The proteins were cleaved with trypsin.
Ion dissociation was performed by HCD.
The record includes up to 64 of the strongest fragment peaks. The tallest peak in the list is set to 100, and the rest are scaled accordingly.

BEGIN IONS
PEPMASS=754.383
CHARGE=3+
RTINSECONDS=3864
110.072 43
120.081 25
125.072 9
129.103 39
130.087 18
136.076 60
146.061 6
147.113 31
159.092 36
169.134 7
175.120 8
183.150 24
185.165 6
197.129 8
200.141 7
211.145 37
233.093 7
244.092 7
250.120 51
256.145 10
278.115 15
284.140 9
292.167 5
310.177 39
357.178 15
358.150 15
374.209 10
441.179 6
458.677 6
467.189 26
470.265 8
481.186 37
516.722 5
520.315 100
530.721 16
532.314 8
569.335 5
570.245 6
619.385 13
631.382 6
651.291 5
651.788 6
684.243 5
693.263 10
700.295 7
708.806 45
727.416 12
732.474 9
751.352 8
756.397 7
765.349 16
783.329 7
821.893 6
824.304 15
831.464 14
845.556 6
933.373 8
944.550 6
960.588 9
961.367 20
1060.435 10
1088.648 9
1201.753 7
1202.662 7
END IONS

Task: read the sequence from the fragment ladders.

The neutral mass calculated from the precursor m/z 754.383 and charge 3+ is 2260.127 Da.

y series, read from the C-terminus, beginning at water plus a proton (19.018):
y1 147.113: +128.095 = K
y2 310.177: +163.064 = Y
y4 520.315: +210.138 = perhaps L/I + P (order unknown)
y5 619.385: +99.070 = V
y6 732.474: +113.089 = L/I
y7 845.556: +113.082 = L/I
y8 960.588: +115.032 = D
y9 1088.648: +128.060 = Q
Final y -> MH+: 1172.49 = an unassigned stretch

Reading the b ions from the N-terminus, with a proton (1.007) as the start:
b2 278.115: +277.108 = perhaps N + Y (order unknown)
b3 441.179: +163.064 = Y
b5 693.263: +252.084 = perhaps D + H (order unknown)
b6 824.304: +131.041 = M
b7 961.367: +137.063 = H
b8 1060.435: +99.068 = V

Joining the ladders at b 1060.435 and y 1088.648: 113.06 = L/I

Putting the steps together: [277.108]Y[252.084]MHVLQDLLV[210.138]YK. This is not a full sequence. Mass does not tell L from I, so L stands for either.

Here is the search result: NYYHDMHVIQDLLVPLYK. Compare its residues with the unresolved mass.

277.108 = NY (calculated 277.106)
252.084 = HD (calculated 252.086)
210.138 = PL (calculated 210.137)
Calculated mass 2260.135 Da; observed 2260.127 Da.

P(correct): 99%
What each peak is: 147.11 [y1] | 310.18 [y2] | 520.32 [y4] | 619.39 [y5] | 732.47 [y6] | 845.56 [y7] | 960.59 [y8] | 1088.65 [y9] | 278.12 [b2] | 441.18 [b3] | 693.26 [b5] | 824.30 [b6] | 961.37 [b7] | 481.19 [b7^2] | 1060.44 [b8] | 530.72 [b8^2] | 651.29 [b10^2] | 708.81 [b11^2] | 765.35 [b12^2] | 821.89 [b13^2] | 129.10 [y1-18] | 130.09 [y1-17] | 292.17 [y2-18] | 700.30 [b11-17^2] | 250.12 [a2] | 933.37 [a7] | 169.13 [int VP-28] | 183.15 [int PL-28] | 197.13 [int VP] | 211.15 [int PL] | 244.09 [int QD] | 357.18 [int IQD] | 374.21 [int PLY] | 470.27 [int IQDL] | 110.07 [H immonium] | 136.08 [Y immonium] | 651.79 [b10^2 13C]